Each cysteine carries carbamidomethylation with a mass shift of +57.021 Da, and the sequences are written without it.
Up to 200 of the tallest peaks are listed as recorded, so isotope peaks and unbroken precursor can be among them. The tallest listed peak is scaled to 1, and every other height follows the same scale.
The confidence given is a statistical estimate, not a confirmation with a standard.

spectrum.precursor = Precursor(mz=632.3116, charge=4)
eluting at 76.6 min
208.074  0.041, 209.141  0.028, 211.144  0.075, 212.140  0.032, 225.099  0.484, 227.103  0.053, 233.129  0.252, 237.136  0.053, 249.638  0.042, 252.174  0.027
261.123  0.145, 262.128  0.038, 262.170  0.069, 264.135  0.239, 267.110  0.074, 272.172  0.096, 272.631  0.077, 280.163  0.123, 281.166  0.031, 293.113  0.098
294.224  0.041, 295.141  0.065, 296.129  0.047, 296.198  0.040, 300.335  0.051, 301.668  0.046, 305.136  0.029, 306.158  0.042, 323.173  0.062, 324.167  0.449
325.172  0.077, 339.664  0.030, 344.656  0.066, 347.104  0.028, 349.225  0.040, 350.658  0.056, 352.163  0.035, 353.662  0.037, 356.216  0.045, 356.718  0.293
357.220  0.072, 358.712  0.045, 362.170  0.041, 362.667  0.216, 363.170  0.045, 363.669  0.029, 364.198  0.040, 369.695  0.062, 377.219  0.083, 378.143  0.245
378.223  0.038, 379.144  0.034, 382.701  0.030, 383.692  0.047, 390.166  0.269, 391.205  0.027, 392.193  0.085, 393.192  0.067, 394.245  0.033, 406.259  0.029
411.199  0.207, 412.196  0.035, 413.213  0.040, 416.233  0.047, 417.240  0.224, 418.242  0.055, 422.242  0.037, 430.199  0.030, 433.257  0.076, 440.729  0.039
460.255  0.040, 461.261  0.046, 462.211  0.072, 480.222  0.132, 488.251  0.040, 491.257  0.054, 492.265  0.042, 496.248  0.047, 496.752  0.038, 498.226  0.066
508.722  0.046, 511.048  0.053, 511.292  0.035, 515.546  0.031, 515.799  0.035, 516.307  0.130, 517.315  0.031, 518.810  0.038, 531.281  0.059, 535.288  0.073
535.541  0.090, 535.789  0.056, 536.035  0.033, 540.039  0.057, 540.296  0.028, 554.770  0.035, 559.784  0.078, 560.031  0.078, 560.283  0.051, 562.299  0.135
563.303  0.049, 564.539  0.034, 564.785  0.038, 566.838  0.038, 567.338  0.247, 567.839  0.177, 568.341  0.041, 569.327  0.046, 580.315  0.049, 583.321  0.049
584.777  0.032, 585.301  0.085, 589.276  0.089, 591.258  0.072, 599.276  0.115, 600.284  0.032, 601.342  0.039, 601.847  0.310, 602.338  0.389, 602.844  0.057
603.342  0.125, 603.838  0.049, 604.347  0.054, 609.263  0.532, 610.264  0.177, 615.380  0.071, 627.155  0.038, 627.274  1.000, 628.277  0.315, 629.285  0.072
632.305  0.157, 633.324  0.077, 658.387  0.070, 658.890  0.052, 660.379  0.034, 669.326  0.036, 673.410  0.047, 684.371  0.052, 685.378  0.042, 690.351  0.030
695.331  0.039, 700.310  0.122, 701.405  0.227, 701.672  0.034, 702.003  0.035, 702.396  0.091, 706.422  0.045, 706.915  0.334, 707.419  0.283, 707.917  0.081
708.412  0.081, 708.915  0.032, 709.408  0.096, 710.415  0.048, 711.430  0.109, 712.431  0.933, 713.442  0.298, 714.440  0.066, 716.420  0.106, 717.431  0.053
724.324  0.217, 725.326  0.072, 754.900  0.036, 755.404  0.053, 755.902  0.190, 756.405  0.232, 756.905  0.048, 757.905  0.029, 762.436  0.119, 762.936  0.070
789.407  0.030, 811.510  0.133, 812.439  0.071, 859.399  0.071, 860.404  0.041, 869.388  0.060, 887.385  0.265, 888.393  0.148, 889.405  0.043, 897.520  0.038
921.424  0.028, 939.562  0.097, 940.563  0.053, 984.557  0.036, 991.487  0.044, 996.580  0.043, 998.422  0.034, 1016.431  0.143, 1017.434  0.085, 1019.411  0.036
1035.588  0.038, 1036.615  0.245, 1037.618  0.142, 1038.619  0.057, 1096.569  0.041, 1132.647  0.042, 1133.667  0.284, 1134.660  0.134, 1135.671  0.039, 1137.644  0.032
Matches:
#1 SHVSSEPYEPIS(+79.97)PPQVPVVHEK(+4.03) | 99%
Modified residues: phosphorylation on S12 and a SILAC label on K22 | Molecular formula: C110H165[2H]4N28O38P | Calculated mass: 2525.2141 Da | Bond coverage: 16 of 21 | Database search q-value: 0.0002 | Order taken from the database: S1-H2, P10-S12, H20-K22
Explained peaks: int. HV-CO at 209.141, int. PI at 211.144, b2 at 225.099, int. EP at 227.103, int. PY-CO at 233.129, int. HV at 237.136, int. PY at 261.123, int. PY M+1 at 262.128, y2-H2O at 262.170, int. HE at 267.110, int. YE at 293.113, int. VPV at 296.198, b6-H2O++ at 305.136, b3-H2O at 306.158, int. PPQ at 323.173, b3 at 324.167, b3 M+1 at 325.172, b7-H2O++ at 353.662, y6++ at 356.718, y6++ M+1 at 357.220, b7++ at 362.667, b7++ M+1 at 363.170, b7++ M+2 at 363.669, int. PIS(+79.97) at 378.143, int. PIS(+79.97) M+1 at 379.144, int. EPY at 390.166, b4-H2O at 393.192, y7++ at 406.259, b4 at 411.199, y3 at 417.240, y3 M+1 at 418.242, int. PPQV at 422.242, int. PVVH at 433.257, b5-H2O at 480.222, b5 at 498.226, b9++ at 508.722, y4 at 516.307, y4 M+1 at 517.315, y9++ at 518.810, int. PVVHE at 562.299, int. PVVHE M+1 at 563.303, y10++ at 567.338, y10++ M+1 at 567.839, y10++ M+2 at 568.341, a6 at 599.276, a6 M+1 at 600.284, y11-H3PO4++ at 601.847, b6-H2O at 609.263, b6-H2O M+1 at 610.264, y5 at 615.380, b6 at 627.274, b6 M+1 at 628.277, b6 M+2 at 629.285, y12-H3PO4++ at 658.387, y12-H3PO4++ M+1 at 658.890, int. PIS(+79.97)PPQ at 700.310, y13-H3PO4++ at 706.915, y13-H3PO4++ M+1 at 707.419, y13-H3PO4++ M+2 at 707.917, y6 at 712.431, b7 at 724.324, b7 M+1 at 725.326, y13++ at 755.902, y13++ M+1 at 756.405, y13++ M+2 at 756.905, y7 at 811.510, a8 at 859.399, a8 M+1 at 860.404, b8-H2O at 869.388, b8 at 887.385, b8 M+1 at 888.393, y8 at 939.562, y8 M+1 at 940.563, b9-H2O at 998.422, b9 at 1016.431, b9 M+1 at 1017.434, y9 at 1036.615, y9 M+1 at 1037.618, y9 M+2 at 1038.619, y10 at 1133.667, y10 M+1 at 1134.660, y10 M+2 at 1135.671

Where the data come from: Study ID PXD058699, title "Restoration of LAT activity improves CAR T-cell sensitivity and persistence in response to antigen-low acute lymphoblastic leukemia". The sample is from Homo sapiens. Sample details: strain: Jurkat (CD22BBz CAR clone) co-incubated with NALM6; material: cells; time: 15 min co-incubation; extract: phosphopeptides (TiO2 and Fe-NTA enrichment); fraction: high pH fraction 11. The enzyme used for digestion was trypsin. The instrument was Q Exactive HF-X, and the fragmentation method was HCD.